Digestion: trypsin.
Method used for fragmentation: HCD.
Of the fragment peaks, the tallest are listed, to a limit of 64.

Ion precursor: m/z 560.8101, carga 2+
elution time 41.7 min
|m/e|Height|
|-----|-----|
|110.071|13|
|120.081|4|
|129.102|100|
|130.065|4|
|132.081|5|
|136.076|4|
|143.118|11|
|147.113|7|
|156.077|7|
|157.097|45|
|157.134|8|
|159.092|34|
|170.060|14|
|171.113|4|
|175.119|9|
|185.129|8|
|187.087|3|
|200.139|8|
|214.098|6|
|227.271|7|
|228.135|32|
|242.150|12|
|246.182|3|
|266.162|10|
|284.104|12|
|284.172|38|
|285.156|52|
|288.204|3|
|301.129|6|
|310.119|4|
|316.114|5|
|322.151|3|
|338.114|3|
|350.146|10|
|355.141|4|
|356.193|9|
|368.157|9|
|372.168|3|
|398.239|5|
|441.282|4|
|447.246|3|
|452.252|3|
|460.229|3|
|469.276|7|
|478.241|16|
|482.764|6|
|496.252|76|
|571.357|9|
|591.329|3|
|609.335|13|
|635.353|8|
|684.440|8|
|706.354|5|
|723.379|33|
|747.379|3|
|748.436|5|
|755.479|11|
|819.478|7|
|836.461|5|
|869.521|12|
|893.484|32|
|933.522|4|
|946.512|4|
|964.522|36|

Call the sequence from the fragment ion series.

Given a precursor m/z of 560.8101 and a charge of 2+, the neutral mass equals 1119.606 Da.

From the C-terminus, the y series, with water plus one proton (19.018) as its origin:
y1 147.113: +128.095 = K
y2 284.172: +137.059 = H
y4 496.252: +212.080 = maybe D + P; order not shown
y5 609.335: +113.083 = L/I
y6 723.379: +114.044 = N
y7 836.461: +113.082 = L/I
y8 893.484: +57.023 = G
y9 964.522: +71.038 = A
Intact peptide (MH+) less the final y ion: 156.09 = maybe R, or G + V; order not shown

b ladder, read from the N-terminal end, beginning with a proton (1.007):
b? 157.097: +156.090 = maybe R, or G + V; order not shown
b? 228.135: +71.038 = A
b? 285.156: +57.021 = G
b? 398.239: +113.083 = L/I

That gives {156.090}AGLNL{212.080}HK; these steps do not settle the rest. Read L as L or I.

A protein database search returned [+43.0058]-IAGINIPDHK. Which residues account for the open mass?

- [+43.0058]-I: calculated 156.090, observed 156.090
- PD: calculated 212.080, observed 212.080
Its calculated mass is 1119.604 Da, and the precursor gives 1119.606.

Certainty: probable
Annotated peaks: H immonium at 110.07, a1 at 129.10, internal GI-CO at 143.12, y1 at 147.11, b1 at 157.10, internal GI at 171.11, a2 at 200.14, b2 at 228.14, internal AGI at 242.15, y2-H2O at 266.16, y2 at 284.17, b3 at 285.16, internal PDH at 350.15, internal AGIN at 356.19, b4 at 398.24, y8^2 at 447.25, y4-H2O at 478.24, y9^2 at 482.76, y4 at 496.25, y5-H2O at 591.33, y5 at 609.34, y6-NH3 at 706.35, y6 at 723.38, y7 at 836.46, y8 at 893.48, y9-H2O at 946.51, y9 at 964.52